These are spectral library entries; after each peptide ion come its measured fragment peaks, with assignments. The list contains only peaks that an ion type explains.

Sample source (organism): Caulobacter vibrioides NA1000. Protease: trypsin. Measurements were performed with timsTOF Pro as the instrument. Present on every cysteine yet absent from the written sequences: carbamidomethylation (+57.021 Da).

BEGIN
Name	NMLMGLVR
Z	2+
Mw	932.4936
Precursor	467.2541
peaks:
342.152/121 (b3-17), 359.179/205 (b3), 387.272/87 (y3), 444.295/826 (y4), 575.329/1000 (y5)
688.414/324 (y6), 819.452/82 (y7)
END
Match probability: 0.99